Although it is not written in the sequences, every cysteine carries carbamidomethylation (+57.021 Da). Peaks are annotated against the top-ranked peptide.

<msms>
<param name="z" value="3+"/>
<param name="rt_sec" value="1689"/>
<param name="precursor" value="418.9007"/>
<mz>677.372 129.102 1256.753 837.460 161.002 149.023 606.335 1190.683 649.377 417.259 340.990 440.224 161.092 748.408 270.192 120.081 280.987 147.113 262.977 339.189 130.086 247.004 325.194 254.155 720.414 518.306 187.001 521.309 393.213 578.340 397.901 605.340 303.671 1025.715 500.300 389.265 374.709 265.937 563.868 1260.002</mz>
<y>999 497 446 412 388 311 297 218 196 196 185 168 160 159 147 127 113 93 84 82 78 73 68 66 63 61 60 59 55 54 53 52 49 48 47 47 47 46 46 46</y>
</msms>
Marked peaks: 147.113 -> y1 +K, 393.213 -> y3 +M(ox)V, 521.309 -> y4 +K, 270.192 -> b2 +RL, 417.259 -> b3 +F, 518.306 -> b4 +T, 605.340 -> b5 +S, 129.102 -> y1-H2O, 130.086 -> y1-NH3, 500.300 -> b4-H2O, 389.265 -> a3, 120.081 -> immonium F
First choice: RLFTSEKM(ox)VK - 90%
Modified residues: oxidation on M8
Elemental formula: C55H95N15O16S
Monoisotopic mass: 1253.6802 Da
Mass error: +0.1 ppm
Intensity explained: 23%
Neutral mass: 1253.680 Da
Stretches of unproven order: R1-L2, M8-V9

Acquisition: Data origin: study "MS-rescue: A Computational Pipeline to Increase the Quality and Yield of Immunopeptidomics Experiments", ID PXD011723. Source organism: Homo sapiens. Protease: none. The instrument was Orbitrap Fusion Lumos.